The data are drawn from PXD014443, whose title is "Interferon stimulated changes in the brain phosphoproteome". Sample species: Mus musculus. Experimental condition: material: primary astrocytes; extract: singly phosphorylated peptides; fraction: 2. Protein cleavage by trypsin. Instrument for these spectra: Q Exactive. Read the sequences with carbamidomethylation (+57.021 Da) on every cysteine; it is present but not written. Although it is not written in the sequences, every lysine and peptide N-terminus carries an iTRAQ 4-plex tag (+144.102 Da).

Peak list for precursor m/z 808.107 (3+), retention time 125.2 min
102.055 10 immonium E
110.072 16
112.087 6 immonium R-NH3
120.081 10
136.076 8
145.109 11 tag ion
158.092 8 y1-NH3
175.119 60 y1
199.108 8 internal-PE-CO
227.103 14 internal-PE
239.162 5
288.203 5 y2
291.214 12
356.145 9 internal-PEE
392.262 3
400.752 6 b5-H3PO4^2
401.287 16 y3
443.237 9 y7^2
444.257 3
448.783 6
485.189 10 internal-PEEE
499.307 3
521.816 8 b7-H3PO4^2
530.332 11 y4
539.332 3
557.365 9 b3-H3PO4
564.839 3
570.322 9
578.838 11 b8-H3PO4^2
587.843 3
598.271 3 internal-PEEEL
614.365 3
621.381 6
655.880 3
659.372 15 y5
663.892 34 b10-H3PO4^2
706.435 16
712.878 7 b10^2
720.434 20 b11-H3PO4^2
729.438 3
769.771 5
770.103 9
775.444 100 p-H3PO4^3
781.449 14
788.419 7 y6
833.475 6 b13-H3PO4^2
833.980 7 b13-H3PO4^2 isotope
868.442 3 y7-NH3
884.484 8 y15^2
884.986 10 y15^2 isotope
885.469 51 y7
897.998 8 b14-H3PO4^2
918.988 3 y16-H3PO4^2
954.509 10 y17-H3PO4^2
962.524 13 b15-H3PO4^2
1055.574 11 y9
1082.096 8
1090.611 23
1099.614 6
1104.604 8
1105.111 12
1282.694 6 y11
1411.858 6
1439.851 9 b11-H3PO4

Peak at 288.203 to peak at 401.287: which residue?
The gap comes to 113.084. The residue that fits is leucine or isoleucine (L/I), residue mass 113.084.

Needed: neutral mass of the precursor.
The expression (m/z − 1.00728) × 3 evaluates to 2421.299 Da.

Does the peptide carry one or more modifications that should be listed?
Yes, list phosphorylation on S3.

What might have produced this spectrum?
KAS[+79.9663]SRLENLGIPEEELLR
Reliability: 85%
Also possible: KASS[+79.9663]RLENLGIPEEELLR 10%

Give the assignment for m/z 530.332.
The peak at m/z 530.332 belongs to y4, i.e. the last 4 residues (ELLR), charge 1+.

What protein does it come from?
Protein Dr1 (Dr1, Q91WV0), residues 103 to 120.

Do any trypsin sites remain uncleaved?
2 (after K1 and R5).